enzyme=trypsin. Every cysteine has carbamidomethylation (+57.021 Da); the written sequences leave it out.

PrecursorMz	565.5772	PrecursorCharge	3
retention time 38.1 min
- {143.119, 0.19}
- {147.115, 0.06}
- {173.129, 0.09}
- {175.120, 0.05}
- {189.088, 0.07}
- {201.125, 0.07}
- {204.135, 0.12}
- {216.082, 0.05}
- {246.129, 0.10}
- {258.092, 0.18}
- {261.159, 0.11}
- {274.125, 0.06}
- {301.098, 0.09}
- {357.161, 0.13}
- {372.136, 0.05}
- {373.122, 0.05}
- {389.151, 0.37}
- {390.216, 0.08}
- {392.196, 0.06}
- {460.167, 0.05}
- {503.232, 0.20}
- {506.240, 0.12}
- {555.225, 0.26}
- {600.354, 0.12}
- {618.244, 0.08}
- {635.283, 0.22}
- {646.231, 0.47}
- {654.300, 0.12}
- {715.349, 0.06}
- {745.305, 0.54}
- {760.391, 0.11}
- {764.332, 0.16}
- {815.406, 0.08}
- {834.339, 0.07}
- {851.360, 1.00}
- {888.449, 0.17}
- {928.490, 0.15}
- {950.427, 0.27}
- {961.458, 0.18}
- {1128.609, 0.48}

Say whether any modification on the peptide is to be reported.
No, none to report.

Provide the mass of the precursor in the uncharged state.
1693.710 Da, i.e. (m/z − 1.00728) × 3.

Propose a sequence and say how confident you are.
1) CLDPCVVSEENMNK, 99%

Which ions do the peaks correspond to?
147.115 y1 | 246.129 a2 | 258.092 internal PC | 261.159 y2 | 274.125 b2 | 357.161 internal PCV | 373.122 internal DPC | 389.151 b3 | 392.196 y3 | 460.167 internal SEEN | 506.240 y4 | 618.244 y5-NH3 | 635.283 y5 | 646.231 b5 | 745.305 b6 | 764.332 y6 | 834.339 y7-NH3 | 851.360 y7 | 950.427 y8

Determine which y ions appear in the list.
y1, y2, y3, y4, y5, y6, y7 and y8.

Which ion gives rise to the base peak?
At m/z 851.360 the ion is y7, which denotes the last 7 residues (SEENMNK), charge 1+.

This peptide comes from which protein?
Complement factor H-related protein 5 (CFHR5, Q9BXR6), residues 503 to 516.